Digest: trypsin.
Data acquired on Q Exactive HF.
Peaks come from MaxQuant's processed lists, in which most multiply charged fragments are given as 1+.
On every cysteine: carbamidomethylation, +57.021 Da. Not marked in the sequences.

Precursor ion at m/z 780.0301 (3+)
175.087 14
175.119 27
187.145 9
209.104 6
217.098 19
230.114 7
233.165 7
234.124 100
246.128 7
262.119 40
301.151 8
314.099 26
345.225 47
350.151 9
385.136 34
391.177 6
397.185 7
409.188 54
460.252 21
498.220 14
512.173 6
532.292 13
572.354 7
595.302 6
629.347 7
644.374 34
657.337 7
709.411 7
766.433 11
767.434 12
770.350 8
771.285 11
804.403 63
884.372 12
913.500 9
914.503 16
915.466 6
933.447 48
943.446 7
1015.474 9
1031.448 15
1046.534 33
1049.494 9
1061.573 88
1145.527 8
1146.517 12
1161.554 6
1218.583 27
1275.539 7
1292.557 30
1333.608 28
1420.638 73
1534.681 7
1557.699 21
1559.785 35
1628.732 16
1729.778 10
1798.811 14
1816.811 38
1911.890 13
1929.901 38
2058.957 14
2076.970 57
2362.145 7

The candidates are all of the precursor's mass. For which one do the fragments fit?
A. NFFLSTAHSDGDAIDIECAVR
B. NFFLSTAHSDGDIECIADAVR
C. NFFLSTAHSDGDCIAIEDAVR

NFFLSTAHSDGDIECIADAVR (B). Ion matches (b and y): 16 for A, 21 for B and 17 for C.

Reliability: high
Peak annotations:
m/z 175.12: y1
m/z 209.10: int AH
m/z 234.12: a2
m/z 262.12: b2
m/z 345.23: y3
m/z 391.18: b3-H2O
m/z 397.19: int STAH
m/z 409.19: b3
m/z 460.25: y4
m/z 644.37: y6
m/z 770.35: y14-H2O 2+
m/z 804.40: y7
m/z 933.45: y8
m/z 1046.53: y9
m/z 1161.55: y10
m/z 1218.58: y11
m/z 1275.54: b12-NH3
m/z 1292.56: b12
m/z 1333.61: y12
m/z 1420.64: y13
m/z 1534.68: b14
m/z 1557.70: y14
m/z 1628.73: y15
m/z 1729.78: y16
m/z 1798.81: y17-H2O
m/z 1816.81: y17
m/z 1911.89: y18-H2O
m/z 1929.90: y18
m/z 2058.96: y19-H2O
m/z 2076.97: y19